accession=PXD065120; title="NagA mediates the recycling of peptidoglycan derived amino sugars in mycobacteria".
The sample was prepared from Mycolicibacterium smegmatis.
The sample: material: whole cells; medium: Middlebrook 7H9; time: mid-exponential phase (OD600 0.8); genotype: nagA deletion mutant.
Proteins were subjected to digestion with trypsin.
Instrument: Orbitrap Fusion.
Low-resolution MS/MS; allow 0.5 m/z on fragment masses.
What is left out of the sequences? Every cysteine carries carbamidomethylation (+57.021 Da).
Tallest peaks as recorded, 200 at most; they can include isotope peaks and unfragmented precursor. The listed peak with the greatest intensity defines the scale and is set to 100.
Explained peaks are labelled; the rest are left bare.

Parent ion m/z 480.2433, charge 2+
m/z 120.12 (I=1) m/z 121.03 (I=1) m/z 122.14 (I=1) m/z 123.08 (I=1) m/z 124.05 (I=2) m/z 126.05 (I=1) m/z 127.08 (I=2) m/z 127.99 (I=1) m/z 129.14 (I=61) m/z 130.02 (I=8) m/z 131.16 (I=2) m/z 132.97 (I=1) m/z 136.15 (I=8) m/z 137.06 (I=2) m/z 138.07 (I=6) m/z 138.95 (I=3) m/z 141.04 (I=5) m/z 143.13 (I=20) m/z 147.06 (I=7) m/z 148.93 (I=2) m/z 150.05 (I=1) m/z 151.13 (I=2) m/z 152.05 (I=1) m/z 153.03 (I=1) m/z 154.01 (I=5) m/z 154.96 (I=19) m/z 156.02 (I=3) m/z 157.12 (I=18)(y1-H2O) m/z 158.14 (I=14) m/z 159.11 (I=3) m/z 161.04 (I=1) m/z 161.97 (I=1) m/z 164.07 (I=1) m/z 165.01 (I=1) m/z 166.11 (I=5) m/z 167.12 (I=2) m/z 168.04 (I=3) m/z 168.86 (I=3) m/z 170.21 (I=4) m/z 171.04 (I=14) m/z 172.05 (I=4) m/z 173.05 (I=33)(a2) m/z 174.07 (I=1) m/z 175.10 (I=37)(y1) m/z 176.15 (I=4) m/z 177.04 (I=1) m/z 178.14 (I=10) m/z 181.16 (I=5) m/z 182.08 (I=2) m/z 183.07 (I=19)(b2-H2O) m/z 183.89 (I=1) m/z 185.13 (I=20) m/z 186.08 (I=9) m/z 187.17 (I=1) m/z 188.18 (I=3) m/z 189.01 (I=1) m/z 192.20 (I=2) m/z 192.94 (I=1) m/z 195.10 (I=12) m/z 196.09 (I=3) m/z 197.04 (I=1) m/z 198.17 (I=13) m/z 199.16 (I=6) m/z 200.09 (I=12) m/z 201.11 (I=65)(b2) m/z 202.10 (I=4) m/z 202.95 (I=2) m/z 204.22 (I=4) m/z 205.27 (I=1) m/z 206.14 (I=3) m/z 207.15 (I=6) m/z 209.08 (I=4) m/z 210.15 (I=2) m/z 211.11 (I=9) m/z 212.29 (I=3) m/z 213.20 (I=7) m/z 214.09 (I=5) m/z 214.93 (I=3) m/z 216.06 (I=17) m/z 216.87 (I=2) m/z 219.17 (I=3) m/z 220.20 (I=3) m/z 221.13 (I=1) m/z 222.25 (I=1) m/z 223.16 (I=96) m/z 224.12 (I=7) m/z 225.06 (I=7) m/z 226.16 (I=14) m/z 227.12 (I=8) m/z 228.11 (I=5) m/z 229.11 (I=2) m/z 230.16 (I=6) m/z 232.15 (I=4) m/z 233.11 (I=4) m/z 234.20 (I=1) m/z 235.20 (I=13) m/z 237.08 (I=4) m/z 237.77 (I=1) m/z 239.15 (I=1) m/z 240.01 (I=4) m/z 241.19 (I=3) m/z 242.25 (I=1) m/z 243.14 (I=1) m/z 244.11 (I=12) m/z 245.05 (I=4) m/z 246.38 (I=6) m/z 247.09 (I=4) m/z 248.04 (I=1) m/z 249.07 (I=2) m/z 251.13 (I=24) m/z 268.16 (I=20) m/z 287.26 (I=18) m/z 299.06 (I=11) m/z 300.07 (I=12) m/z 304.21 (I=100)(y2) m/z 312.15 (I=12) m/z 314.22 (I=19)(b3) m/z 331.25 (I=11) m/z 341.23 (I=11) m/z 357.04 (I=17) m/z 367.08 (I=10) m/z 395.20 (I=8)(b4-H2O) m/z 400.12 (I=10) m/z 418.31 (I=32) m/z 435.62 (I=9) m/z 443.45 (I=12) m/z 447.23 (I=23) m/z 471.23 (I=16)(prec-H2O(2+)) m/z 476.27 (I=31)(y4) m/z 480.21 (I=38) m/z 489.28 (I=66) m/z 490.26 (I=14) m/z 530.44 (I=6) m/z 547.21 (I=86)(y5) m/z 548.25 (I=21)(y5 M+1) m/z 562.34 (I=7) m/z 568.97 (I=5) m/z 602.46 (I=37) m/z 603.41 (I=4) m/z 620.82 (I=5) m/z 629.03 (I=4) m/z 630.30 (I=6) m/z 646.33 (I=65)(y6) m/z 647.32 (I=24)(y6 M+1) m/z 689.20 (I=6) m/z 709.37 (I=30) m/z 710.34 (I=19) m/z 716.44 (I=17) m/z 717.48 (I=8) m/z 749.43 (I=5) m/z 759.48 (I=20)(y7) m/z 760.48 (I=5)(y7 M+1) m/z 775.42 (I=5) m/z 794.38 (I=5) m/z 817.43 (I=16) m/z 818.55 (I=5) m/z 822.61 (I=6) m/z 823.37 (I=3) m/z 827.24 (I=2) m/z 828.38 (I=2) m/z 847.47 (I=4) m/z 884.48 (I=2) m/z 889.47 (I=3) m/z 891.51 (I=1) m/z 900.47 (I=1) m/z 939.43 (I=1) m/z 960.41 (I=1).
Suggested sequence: EAIVAGDER (very high, 99%)
Mods: none
Monoisotopic mass: 958.4720 Da
Precursor mass error: +0.1 ppm
Backbone bonds with an ion: 6 of 8
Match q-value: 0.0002
Protein match: 2-nitropropane dioxygenase NPD (MSMEI_5048, I7G701)
Residues: 217-225
Species: Mycolicibacterium smegmatis
Order taken from the database: E1-A2, G6-D7